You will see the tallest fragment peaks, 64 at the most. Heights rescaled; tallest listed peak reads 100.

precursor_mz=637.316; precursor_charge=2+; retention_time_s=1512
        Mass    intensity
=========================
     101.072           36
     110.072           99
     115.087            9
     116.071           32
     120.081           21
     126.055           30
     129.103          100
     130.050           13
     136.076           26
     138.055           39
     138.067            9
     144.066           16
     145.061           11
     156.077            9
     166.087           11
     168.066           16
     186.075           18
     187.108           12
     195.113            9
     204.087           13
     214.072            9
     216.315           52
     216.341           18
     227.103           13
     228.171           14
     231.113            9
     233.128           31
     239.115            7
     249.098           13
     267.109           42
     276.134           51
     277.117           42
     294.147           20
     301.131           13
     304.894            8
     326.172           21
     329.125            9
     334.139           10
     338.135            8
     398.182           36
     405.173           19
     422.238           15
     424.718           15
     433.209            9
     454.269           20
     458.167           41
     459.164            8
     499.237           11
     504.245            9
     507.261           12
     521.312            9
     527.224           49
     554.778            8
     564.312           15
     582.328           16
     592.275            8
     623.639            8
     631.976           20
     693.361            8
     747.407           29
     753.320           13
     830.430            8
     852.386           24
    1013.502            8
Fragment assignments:
y1: 166.087
y2: 294.147
y3: 422.238
y4: 521.312
y6: 747.407
y8: 1013.502
y8(2+): 507.261
b3: 398.182
b4: 527.224
b6: 753.320
b7: 852.386
b9(2+): 554.778
y2-H2O: 276.134
y2-NH3: 277.117
a2: 233.128
int PEV: 326.172
int PEVK: 454.269
int PEVKQ: 582.328
immonium Q: 101.072
immonium H: 110.072
immonium F: 120.081
immonium Y: 136.076
Proposed peptide: PYHEPEVKQF - secure, 99%
Modifications: none
Chemical formula: C60H84N14O17
Share of listed intensity explained: 45%
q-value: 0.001
Taxon: Hermetia illucens
Measured neutral mass: 1272.617 Da
Order not shown by the fragments: P1-Y2, P5-E6

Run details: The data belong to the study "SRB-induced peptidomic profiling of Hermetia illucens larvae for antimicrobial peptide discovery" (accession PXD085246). The sample comes from Hermetia illucens. Recorded for this sample: material: whole larvae; time: fifth-instar larvae, 24 h after challenge; treatment: untreated control; extract: 8 M urea lysate, ultrafiltration filtrate (peptides). Was there a digestion step? No, the peptides were measured without protease treatment. Fragmentation was carried out by HCD, with Q Exactive HF-X as the instrument.